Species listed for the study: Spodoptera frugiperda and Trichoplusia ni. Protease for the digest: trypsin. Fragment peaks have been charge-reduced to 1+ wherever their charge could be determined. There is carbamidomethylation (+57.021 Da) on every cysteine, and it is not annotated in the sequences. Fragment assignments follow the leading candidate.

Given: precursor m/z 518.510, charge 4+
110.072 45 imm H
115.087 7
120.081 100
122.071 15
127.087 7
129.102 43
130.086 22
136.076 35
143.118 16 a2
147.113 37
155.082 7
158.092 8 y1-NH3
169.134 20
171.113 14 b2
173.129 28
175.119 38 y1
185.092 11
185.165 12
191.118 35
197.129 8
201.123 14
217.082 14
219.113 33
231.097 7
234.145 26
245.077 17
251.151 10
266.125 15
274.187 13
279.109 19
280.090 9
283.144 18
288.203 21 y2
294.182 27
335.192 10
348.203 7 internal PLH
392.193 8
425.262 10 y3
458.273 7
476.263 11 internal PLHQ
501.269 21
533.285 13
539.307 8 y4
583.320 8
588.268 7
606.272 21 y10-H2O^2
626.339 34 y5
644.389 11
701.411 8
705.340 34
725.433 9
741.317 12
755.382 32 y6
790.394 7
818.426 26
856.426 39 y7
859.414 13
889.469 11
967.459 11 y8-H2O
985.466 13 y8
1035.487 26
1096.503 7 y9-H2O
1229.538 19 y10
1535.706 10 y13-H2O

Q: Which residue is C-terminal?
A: It is arginine (R).

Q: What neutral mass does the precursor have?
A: That works out to 2070.011 Da: (m/z − 1.00728) × 4.

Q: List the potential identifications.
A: {"LGPLHQPVDEETESNHLR": "99%"}

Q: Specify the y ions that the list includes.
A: y1, y2, y3, y4, y5, y6, y7, y8 and y10.

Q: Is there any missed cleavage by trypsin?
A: No missed sites.

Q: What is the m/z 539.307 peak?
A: m/z 539.307 is labelled y4, which refers to the last 4 residues (NHLR), charge 1+.